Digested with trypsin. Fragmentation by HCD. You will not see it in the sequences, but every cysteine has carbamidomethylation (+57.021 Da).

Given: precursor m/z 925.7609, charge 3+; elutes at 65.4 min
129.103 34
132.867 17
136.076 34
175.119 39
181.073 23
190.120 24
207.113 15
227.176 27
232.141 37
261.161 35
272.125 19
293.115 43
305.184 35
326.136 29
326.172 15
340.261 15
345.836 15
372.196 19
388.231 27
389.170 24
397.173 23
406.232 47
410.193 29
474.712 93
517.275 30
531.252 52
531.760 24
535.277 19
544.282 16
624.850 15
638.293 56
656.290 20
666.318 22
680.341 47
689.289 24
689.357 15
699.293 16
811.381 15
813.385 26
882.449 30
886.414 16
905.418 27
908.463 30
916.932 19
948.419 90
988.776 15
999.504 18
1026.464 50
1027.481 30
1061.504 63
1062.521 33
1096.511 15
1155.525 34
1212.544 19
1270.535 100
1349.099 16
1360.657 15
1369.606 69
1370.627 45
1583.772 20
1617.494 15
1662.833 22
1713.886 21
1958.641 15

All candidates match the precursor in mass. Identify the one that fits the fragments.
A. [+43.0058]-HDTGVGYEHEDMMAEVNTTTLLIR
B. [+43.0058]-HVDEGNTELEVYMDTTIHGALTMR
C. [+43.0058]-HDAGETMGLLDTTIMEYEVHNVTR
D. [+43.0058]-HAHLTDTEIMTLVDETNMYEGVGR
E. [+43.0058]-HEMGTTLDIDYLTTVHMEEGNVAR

[+43.0058]-HAHLTDTEIMTLVDETNMYEGVGR, candidate D.

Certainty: 0.99
Fragment assignments: 136.076 -> imm. Y, 175.119 -> y1+, 181.073 -> b1+, 232.141 -> y2+, 293.115 -> internal YE, 388.231 -> y4+, 389.170 -> b3+, 410.193 -> b7++, 474.712 -> b8++, 517.275 -> y5+, 531.252 -> b9++, 638.293 -> b11-H2O++, 680.341 -> y6+, 811.381 -> y7+, 916.932 -> b16-H2O++, 948.419 -> b8+, 1026.464 -> y9+, 1061.504 -> b9+, 1155.525 -> y10+, 1270.535 -> y11+, 1369.606 -> y12+